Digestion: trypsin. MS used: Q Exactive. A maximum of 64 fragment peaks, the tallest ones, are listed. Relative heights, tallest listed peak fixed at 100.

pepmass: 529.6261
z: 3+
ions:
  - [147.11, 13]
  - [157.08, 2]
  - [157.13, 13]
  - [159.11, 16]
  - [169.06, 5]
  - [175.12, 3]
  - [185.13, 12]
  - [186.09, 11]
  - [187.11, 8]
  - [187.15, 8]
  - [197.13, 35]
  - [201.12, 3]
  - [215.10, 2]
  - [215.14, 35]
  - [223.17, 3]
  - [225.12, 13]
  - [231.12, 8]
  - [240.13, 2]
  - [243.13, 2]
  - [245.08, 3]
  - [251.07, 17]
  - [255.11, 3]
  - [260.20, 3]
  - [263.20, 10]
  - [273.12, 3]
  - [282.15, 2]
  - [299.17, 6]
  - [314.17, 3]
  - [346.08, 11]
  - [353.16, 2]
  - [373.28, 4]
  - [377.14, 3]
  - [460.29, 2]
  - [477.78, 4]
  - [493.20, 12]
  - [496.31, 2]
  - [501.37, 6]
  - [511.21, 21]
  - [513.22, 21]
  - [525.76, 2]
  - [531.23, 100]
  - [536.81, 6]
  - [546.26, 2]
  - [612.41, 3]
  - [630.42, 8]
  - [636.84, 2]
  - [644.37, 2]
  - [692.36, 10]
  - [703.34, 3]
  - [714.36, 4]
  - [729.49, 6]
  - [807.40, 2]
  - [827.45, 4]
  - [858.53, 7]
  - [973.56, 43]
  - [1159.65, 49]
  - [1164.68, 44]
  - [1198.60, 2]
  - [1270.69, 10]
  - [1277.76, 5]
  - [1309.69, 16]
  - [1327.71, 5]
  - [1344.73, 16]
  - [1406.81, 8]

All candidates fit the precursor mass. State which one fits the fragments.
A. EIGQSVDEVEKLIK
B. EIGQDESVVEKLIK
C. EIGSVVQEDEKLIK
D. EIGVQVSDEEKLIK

A. Matches (b and y ions) = 14 for A, 11 for B, 9 for C and 9 for D.

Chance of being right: 0.99
Assignments:
  1159.65 y10
  973.56 y8
  215.14 a2
  1344.73 y12
  147.11 y1
  225.12 b2-18
  1270.69 y11-17
  630.42 y5
  187.15 y3^2
  858.53 y7
  536.81 y9^2
  299.17 int IGQ
  729.49 y6
  501.37 y4
  1327.71 y12-17
  373.28 y3
  255.11 int GQS-18
  260.20 y2
  612.41 y5-18
  273.12 int GQS
  243.13 b2
  282.15 b3-18
  644.37 y11^2